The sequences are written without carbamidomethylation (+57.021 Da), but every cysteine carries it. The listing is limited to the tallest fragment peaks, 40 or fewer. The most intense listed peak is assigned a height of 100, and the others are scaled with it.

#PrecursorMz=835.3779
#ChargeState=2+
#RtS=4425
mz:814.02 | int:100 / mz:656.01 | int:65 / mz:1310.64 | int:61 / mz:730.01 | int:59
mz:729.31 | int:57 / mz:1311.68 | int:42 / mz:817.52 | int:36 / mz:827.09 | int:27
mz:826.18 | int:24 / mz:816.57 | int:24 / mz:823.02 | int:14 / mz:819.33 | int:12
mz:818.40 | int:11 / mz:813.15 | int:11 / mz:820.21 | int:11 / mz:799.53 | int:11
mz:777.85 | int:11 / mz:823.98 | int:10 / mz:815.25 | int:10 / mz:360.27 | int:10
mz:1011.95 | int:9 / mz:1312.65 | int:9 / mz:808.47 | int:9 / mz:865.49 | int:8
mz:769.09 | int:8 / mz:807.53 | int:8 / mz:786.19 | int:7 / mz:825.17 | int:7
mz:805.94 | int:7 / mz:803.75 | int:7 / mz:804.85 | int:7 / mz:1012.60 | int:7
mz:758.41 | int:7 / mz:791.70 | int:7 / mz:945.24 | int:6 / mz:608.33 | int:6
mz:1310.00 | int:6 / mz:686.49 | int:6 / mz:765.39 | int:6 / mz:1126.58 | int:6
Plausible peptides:
  DPFPSNFNFNDVEK (0.90)
Modified residues: none | Formula: C76H104N18O25 | Intensity explained: 37% | Bond coverage: 6 of 13 | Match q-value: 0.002 | Protein match: Uncharacterized protein (BB_0749, O51690) | Position in protein: 348-361 | Organism: Borreliella burgdorferi | Measured neutral mass: 1668.741 Da
Assignments: b3 (360.27) | y11(2+) (656.01) | y12(2+) (729.31) | y13-H2O(2+) (769.09) | y13(2+) (777.85) | y7 (865.49) | y8 (1012.60) | y9 (1126.58) | y11 (1310.64) | y11 isotope (1311.68)

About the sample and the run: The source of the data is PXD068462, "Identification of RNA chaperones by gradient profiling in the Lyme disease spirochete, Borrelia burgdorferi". Origin (species): Borreliella burgdorferi. Conditions of this sample: run type: fraction series; strain: B31-5A4; material: cell lysate; medium: BSK-II medium; extract: glycerol gradient 10-40% fraction; fraction: fraction 2. Digestion was done with trypsin. MS instrument: LTQ Orbitrap Velos | fragmentation: CID. Expect fragment mass errors of up to 0.5 m/z.